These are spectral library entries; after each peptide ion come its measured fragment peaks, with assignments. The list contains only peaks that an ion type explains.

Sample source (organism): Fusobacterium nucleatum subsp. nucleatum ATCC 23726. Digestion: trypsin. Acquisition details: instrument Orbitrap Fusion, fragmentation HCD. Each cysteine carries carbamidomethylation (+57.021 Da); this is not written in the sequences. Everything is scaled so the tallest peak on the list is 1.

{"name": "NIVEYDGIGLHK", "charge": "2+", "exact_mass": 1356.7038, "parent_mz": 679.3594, "MZ": [129.102,130.086,136.076,147.113,200.140,201.124,228.135,229.119,251.151,266.162,284.172,293.114,308.172,310.177,327.204,397.257,408.141,438.236,454.279,624.385,739.412,902.475,1013.507,1031.518,1130.586], "rel": [0.09,0.05,1.00,0.08,0.87,0.07,0.31,0.05,0.03,0.10,0.20,0.05,0.04,0.16,0.09,0.03,0.09,0.08,0.13,0.17,0.07,0.13,0.06,0.14,0.16], "ion": ["y1-H2O","y1-NH3","imm Y","y1","a2","internal VE-CO","b2","internal VE","internal LH","y2-H2O","y2","internal EY","internal GLH","b3-NH3","b3","y3","internal EYD","b4-H2O","y4","y6","y7","y8","y9-H2O","y9","y10"]}
Match confidence: 0.99

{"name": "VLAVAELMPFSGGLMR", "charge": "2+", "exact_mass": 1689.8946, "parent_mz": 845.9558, "MZ": [143.118,171.113,175.119,185.129,185.165,201.087,202.083,213.160,215.139,217.136,242.150,243.134,245.131,284.197,300.156,314.172,355.235,355.271,371.194,383.266,413.241,446.206,533.288,559.289,583.347,620.320,767.390,864.442,978.460,995.482,1108.567,1237.609,1308.646,1407.715,1478.752], "rel": [0.06,0.09,0.14,0.05,0.20,0.08,0.03,0.40,0.04,0.04,0.05,0.04,0.04,0.42,0.08,0.09,0.09,0.05,0.07,0.05,0.07,0.03,0.04,0.04,0.07,0.05,0.04,1.00,0.03,0.46,0.29,0.27,0.38,0.07,0.08], "ion": ["internal AV-CO","internal AV","y1","internal LA","a2","internal AE","internal SGG","b2","internal EL-CO","internal LM-CO","internal AVA","internal EL","internal LM","b3","internal VAE","internal AEL","internal LAVA","a4","internal AVAE","b4","internal VAEL","internal PFSGG","y5","internal PFSGGL","b6","y6","y7","y8","y9-NH3","y9","y10","y11","y12","y13","y14"]}
Match confidence: 0.99

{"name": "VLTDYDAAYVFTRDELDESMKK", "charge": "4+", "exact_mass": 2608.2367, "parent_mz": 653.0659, "MZ": [185.165,189.087,201.124,207.113,213.160,215.140,217.082,229.119,235.108,251.103,257.198,258.109,260.144,275.209,279.098,350.136,394.126,406.250,421.173,493.282,495.174,622.324,676.332,737.352,749.866,760.352,799.400,831.396,880.932,916.451,951.969,1009.482,1091.014,1148.528], "rel": [1.00,0.18,0.15,0.12,0.36,0.08,0.36,0.08,0.13,0.28,0.09,0.13,0.15,0.34,0.29,0.26,0.16,0.11,0.09,0.19,0.13,0.25,0.15,0.10,0.69,0.08,0.42,0.11,0.44,0.30,0.34,0.31,0.28,0.09], "ion": ["a2","internal TD-CO","internal LD-CO","internal AY-CO","b2","internal LT","internal TD","internal LD","internal AY","internal DY-CO","y2-H2O","internal DAA","internal MK","y2","internal DY","internal YDA","internal DYD","y3","internal YDAA","y4","internal TDYD","y5","y11 2+","y6","y12 2+","b7-H2O","y13 2+","b8-H2O","y14 2+","y15 2+","y16 2+","y17 2+","y18 2+","y19 2+"]}
Match confidence: 0.99